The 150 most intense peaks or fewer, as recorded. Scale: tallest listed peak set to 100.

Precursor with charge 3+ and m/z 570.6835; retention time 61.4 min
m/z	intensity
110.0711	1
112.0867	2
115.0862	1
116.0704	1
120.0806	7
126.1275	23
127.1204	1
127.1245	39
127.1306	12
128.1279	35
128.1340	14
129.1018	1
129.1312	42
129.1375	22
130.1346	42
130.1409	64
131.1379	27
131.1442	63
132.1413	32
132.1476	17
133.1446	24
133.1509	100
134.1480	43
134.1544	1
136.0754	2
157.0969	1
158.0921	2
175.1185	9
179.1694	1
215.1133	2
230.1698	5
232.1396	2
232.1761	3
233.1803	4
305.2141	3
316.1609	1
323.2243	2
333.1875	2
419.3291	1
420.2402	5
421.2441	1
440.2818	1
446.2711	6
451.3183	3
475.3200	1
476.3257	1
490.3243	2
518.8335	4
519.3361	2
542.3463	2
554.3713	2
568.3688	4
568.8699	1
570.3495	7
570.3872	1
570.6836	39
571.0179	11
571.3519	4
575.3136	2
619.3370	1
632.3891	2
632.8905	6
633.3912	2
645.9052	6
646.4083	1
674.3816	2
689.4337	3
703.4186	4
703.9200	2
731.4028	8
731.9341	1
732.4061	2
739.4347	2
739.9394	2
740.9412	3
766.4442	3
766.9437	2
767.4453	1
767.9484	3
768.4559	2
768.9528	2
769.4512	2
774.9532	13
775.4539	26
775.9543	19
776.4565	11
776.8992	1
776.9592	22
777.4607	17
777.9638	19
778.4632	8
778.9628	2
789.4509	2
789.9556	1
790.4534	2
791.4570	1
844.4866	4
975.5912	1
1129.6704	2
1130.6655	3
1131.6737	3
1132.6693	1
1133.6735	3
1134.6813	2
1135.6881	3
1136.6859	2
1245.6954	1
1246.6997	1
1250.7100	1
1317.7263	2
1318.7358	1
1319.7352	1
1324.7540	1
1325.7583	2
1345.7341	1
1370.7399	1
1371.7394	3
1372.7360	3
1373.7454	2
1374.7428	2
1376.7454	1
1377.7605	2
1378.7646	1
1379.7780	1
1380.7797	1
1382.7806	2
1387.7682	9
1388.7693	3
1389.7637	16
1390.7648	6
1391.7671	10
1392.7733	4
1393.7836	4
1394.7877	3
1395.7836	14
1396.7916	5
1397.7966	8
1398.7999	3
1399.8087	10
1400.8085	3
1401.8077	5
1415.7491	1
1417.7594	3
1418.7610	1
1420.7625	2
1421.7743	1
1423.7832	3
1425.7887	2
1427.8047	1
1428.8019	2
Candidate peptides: unidentified
Precursor neutral mass: 1709.029 Da

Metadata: The specimen is from Homo sapiens. Protease for the digest: trypsin. For these measurements the instrument was Orbitrap Exploris 480 and fragmentation was done by HCD.